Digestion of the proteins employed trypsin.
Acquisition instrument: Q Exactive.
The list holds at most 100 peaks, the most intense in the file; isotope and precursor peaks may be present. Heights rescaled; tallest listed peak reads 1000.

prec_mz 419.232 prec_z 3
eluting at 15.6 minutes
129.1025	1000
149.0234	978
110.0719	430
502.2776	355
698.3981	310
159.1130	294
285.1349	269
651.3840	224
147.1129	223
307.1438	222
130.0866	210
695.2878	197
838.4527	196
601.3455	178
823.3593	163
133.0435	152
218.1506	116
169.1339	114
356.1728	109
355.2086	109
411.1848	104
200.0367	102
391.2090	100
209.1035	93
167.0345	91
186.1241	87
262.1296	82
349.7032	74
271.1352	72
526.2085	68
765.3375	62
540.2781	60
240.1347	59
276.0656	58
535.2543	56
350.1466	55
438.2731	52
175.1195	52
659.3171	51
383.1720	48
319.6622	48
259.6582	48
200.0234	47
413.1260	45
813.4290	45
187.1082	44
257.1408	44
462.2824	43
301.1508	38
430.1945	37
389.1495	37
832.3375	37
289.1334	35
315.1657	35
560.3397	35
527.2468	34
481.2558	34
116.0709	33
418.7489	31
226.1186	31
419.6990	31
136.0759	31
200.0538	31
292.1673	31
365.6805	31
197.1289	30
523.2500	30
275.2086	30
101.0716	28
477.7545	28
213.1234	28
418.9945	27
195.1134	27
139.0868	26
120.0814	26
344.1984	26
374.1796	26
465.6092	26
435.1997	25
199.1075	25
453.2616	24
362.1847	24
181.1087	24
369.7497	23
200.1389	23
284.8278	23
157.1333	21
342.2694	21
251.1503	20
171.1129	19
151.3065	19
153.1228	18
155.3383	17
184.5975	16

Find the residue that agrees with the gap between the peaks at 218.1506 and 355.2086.
The two peaks differ by 137.0580; this matches histidine (H), residue mass 137.0589.

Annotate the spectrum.
147.11 y1; 218.15 y2; 355.21 y3; 502.28 y4; 601.35 y5; 698.40 y6; 349.70 y6++; 813.43 y7; 315.17 b3; 129.10 y1-H2O; 130.09 y1-NH3; 200.14 y2-H2O; 240.13 b2-H2O; 540.28 b5-H2O; 271.14 b5-NH3++; 319.66 b6-NH3++; 301.15 internal GKD; 344.20 internal PVF; 356.17 internal FHA; 430.19 internal EGKD; 481.26 internal PVFH; 110.07 immonium H; 120.08 immonium F

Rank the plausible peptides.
{"KEGKDPVFHAK": "99%"}

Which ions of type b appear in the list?
b3.

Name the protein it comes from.
Putative sodium/glutamine symporter GlnT (glnT, A0A0B7GUF9, Treponema phagedenis), residues 447 to 457.